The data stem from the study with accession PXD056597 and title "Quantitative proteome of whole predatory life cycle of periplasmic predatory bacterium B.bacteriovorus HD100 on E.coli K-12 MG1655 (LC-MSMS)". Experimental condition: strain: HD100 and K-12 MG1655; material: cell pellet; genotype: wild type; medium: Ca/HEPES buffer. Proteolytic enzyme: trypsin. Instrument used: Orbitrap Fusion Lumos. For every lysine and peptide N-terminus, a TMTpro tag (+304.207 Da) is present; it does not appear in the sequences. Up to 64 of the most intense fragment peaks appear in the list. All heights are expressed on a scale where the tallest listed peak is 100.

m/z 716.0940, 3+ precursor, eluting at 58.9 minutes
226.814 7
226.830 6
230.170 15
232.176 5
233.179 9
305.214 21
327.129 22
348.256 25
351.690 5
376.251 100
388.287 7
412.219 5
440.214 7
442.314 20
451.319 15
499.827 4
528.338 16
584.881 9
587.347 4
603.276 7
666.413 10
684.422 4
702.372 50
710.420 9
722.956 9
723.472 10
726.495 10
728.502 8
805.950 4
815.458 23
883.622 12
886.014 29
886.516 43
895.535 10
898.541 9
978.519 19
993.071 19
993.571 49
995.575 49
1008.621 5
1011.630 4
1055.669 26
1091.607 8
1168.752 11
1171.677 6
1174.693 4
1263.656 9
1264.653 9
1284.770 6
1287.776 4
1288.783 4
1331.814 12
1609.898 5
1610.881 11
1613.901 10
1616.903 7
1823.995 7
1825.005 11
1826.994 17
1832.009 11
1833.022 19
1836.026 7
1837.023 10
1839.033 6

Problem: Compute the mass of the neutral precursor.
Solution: 2145.260 Da, obtained as 3 × (m/z − 1.00728).

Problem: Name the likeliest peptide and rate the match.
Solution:
1) APNDIYIGDKK (99%)

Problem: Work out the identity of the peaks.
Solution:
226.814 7 unassigned
226.830 6 unassigned
230.170 15 unassigned
232.176 5 unassigned
233.179 9 unassigned
305.214 21 cleaved tag
327.129 22 internal-PND
348.256 25 a1
351.690 5 unassigned
376.251 100 b1
388.287 7 unassigned
412.219 5 unassigned
440.214 7 internal-PNDI
442.314 20 y2^2+
451.319 15 y1
499.827 4 y3^2+
528.338 16 y4^2+
584.881 9 y5^2+
587.347 4 b3
603.276 7 internal-PNDIY
666.413 10 y6^2+
684.422 4 unassigned
702.372 50 b4
710.420 9 parent-NH3^3+
722.956 9 y7^2+
723.472 10 unassigned
726.495 10 unassigned
728.502 8 unassigned
805.950 4 unassigned
815.458 23 b5
883.622 12 y2
886.014 29 y10^2+
886.516 43 y10^2+ iso1
895.535 10 unassigned
898.541 9 unassigned
978.519 19 b6
993.071 19 unassigned
993.571 49 unassigned
995.575 49 unassigned
1008.621 5 unassigned
1011.630 4 unassigned
1055.669 26 y4
1091.607 8 b7
1168.752 11 y5
1171.677 6 unassigned
1174.693 4 unassigned
1263.656 9 b9
1264.653 9 b9 iso1
1284.770 6 unassigned
1287.776 4 unassigned
1288.783 4 unassigned
1331.814 12 y6
1609.898 5 unassigned
1610.881 11 unassigned
1613.901 10 unassigned
1616.903 7 unassigned
1823.995 7 unassigned
1825.005 11 unassigned
1826.994 17 unassigned
1832.009 11 unassigned
1833.022 19 unassigned
1836.026 7 unassigned
1837.023 10 unassigned
1839.033 6 unassigned

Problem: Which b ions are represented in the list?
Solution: b1, b3, b4, b5, b6, b7 and b9.

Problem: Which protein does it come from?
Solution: Biotin--synthetase (birA, Q6MJL2), residues 123 to 133.

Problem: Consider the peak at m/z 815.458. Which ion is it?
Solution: It is b5 at m/z 815.458: the first 5 residues (APNDI), charge 1+.